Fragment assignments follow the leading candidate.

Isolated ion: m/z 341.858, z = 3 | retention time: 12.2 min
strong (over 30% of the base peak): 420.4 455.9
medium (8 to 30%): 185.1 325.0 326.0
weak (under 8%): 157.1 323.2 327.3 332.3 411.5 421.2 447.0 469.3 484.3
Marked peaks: 157.1 a_2 | 185.1 b_2 | 327.3 y_6 2+ | 420.4 y_8 2+ | 455.9 y_9 2+ | 484.3 b_5
Proposed sequence: LAGEIAQGHK, 99%
Molecular formula: C44H74N14O14
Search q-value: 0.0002

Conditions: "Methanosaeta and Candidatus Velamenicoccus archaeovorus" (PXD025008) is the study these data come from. Differential ultracentrifugation (10 000 S and 100 S), protein extraction, SDS-PAGE with 10 slices per lane, in-gel trypsin digestion, C18 ZipTip cleanup, Easy-nLC II nano-HPLC with LTQ Orbitrap Velos MS/MS. Conditions of this sample: run type: fraction series; organism: Methanosaeta and Candidatus Velamenicoccus archaeovorus (enrichment culture); material: cells; medium: methanogenic medium with limonene as carbon source; extract: 10 000 S pellet (10kS cells); fraction: gel slice 01. Peptides were produced with trypsin as the protease. Recorded with CID fragmentation (instrument: LTQ Orbitrap Velos). MS2 resolution: low (0.5 m/z tolerance).